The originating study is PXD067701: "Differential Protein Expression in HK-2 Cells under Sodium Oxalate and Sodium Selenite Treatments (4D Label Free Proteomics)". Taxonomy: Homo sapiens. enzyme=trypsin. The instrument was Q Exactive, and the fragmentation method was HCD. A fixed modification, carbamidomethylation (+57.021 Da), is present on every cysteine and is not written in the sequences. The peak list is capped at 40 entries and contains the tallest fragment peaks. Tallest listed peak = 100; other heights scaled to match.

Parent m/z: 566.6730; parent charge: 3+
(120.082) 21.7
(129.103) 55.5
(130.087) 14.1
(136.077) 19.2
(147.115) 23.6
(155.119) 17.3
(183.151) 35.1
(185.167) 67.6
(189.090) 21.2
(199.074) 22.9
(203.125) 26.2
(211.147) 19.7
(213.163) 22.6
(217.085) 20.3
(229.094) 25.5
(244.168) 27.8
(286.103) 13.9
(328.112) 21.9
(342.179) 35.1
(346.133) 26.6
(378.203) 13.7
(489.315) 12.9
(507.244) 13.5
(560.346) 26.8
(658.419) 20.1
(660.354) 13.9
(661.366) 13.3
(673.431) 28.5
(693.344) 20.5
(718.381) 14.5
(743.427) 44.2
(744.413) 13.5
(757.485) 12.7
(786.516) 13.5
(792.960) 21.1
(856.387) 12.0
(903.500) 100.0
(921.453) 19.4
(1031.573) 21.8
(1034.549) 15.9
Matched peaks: {"y1-H2O": 129.10, "y1-NH3": 130.09, "y1": 147.12, "a2": 185.17, "b2": 213.16, "internal NNL": 342.18, "y4": 378.20, "y5": 507.24, "y7": 693.34, "y14²⁺": 743.43, "y15²⁺": 792.96, "y9": 903.50, "y10": 1031.57}
Likeliest peptide: IVNNLLKPISVEGSSK
Confidence: 90%
Other candidates: nothing close
Modified residues: none
Chemical formula: C75H132N20O24
Calculated monoisotopic mass: 1696.9723 Da
Mass error: +14.6 ppm
Intensity explained: 46%
Cleavages seen: 8 of 15
Protein match: Calcyclin-binding protein (CACYBP, Q9HB71)
Protein positions: 128-143
Specificity: one end was not made by the enzyme